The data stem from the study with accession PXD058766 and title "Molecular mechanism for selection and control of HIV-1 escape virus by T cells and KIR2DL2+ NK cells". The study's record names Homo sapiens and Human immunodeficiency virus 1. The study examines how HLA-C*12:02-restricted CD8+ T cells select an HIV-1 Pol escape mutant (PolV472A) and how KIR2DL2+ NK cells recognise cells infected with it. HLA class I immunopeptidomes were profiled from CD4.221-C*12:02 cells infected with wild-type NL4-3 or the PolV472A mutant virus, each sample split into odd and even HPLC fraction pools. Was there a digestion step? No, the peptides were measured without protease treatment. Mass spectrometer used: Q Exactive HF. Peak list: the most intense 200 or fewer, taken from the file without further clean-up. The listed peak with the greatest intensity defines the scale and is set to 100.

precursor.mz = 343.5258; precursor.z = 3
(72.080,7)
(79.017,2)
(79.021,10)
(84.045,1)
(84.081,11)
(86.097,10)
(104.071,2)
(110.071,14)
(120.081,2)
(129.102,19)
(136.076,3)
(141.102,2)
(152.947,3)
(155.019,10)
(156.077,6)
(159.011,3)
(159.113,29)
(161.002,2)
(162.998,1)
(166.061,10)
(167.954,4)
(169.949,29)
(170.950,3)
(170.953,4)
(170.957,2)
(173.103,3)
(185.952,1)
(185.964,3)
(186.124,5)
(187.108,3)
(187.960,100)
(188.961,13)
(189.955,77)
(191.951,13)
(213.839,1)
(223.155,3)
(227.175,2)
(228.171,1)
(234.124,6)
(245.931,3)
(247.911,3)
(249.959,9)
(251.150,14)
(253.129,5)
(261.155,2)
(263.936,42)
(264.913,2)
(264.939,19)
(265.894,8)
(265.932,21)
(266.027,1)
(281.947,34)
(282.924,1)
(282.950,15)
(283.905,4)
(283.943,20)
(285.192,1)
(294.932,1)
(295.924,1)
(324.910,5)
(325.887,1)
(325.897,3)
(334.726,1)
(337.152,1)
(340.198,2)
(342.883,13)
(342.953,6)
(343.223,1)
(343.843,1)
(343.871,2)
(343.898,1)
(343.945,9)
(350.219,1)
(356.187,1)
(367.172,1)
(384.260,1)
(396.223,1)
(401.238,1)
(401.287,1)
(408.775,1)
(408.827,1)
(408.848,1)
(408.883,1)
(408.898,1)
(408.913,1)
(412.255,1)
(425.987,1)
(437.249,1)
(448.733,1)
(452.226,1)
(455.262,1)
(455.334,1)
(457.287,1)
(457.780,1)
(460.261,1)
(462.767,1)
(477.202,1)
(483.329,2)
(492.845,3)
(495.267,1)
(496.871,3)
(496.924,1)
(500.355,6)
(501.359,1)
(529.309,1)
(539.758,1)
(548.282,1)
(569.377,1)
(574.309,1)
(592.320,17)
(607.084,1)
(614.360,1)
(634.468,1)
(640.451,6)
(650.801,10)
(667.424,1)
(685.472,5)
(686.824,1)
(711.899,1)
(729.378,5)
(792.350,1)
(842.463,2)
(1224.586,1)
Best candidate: SVIHPKNPH
Estimated probability: 0.90
Lower-ranked matches: none close
Mods: none
Calculated mass: 1027.5563 Da
Precursor mass error: -0.7 ppm
Matched intensity: 15%
Species: Homo sapiens
Order taken from the database: S1-V2
Identified fragments:
- 72.080: V immonium
- 84.081: K-17 immonium
- 86.097: L/I immonium
- 110.071: H immonium
- 156.077: y1
- 159.113: a2
- 187.108: b2
- 253.129: y2
- 367.172: y3
- 437.249: b4
- 495.267: y4
- 592.320: y5
- 729.378: y6
- 842.463: y7